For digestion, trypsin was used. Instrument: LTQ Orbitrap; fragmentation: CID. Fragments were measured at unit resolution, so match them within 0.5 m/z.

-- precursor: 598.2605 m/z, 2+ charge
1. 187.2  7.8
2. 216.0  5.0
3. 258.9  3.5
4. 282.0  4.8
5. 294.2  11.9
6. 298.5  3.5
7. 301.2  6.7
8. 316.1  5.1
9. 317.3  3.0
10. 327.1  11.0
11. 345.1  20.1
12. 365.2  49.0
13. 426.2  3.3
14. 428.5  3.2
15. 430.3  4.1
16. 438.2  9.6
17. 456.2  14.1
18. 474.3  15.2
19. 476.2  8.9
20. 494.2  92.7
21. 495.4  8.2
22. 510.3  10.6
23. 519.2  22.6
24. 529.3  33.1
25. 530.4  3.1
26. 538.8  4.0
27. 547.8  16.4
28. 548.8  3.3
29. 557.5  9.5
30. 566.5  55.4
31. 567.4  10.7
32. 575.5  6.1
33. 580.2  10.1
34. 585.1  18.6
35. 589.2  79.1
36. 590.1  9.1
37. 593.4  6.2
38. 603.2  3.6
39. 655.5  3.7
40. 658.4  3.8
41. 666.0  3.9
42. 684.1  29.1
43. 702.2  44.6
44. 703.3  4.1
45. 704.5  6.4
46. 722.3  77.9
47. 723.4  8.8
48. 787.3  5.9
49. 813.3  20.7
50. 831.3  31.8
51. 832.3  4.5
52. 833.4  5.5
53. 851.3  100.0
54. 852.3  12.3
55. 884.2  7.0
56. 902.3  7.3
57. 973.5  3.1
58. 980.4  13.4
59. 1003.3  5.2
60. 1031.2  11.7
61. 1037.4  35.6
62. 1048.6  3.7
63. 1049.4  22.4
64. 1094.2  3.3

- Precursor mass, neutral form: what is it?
  Take the m/z, subtract 1.00728, multiply what remains by 2, and you get 1194.506 Da.

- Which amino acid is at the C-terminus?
  Residue: lysine (K).

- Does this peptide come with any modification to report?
  Yes, this peptide has oxidation on M10.

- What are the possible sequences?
  - TGGEEEVEAM[Oxidation]K, very high, 99%

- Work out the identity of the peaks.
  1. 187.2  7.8 [?]
2. 216.0  5.0 [b3]
3. 258.9  3.5 [?]
4. 282.0  4.8 [?]
5. 294.2  11.9 [y2]
6. 298.5  3.5 [?]
7. 301.2  6.7 [?]
8. 316.1  5.1 [?]
9. 317.3  3.0 [?]
10. 327.1  11.0 [b4-H2O]
11. 345.1  20.1 [b4]
12. 365.2  49.0 [y3]
13. 426.2  3.3 [y7++]
14. 428.5  3.2 [?]
15. 430.3  4.1 [?]
16. 438.2  9.6 [?]
17. 456.2  14.1 [b5-H2O]
18. 474.3  15.2 [b5]
19. 476.2  8.9 [y4-H2O]
20. 494.2  92.7 [y4]
21. 495.4  8.2 [y4 iso1]
22. 510.3  10.6 [y9-H2O++]
23. 519.2  22.6 [y9++]
24. 529.3  33.1 [?]
25. 530.4  3.1 [?]
26. 538.8  4.0 [?]
27. 547.8  16.4 [y10++]
28. 548.8  3.3 [?]
29. 557.5  9.5 [?]
30. 566.5  55.4 [?]
31. 567.4  10.7 [?]
32. 575.5  6.1 [?]
33. 580.2  10.1 [?]
34. 585.1  18.6 [b6-H2O]
35. 589.2  79.1 [precursor-H2O++]
36. 590.1  9.1 [?]
37. 593.4  6.2 [y5]
38. 603.2  3.6 [b6]
39. 655.5  3.7 [?]
40. 658.4  3.8 [?]
41. 666.0  3.9 [?]
42. 684.1  29.1 [?]
43. 702.2  44.6 [b7]
44. 703.3  4.1 [b7 iso1]
45. 704.5  6.4 [y6-H2O]
46. 722.3  77.9 [y6]
47. 723.4  8.8 [y6 iso1]
48. 787.3  5.9 [?]
49. 813.3  20.7 [b8-H2O]
50. 831.3  31.8 [b8]
51. 832.3  4.5 [b8 iso1]
52. 833.4  5.5 [y7-H2O]
53. 851.3  100.0 [y7]
54. 852.3  12.3 [y7 iso1]
55. 884.2  7.0 [?]
56. 902.3  7.3 [b9]
57. 973.5  3.1 [?]
58. 980.4  13.4 [y8]
59. 1003.3  5.2 [?]
60. 1031.2  11.7 [?]
61. 1037.4  35.6 [y9]
62. 1048.6  3.7 [?]
63. 1049.4  22.4 [b10]
64. 1094.2  3.3 [?]

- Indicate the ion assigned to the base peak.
  Identity of m/z 851.3: y7 - the last 7 residues (EEVEAMK), charge 1+.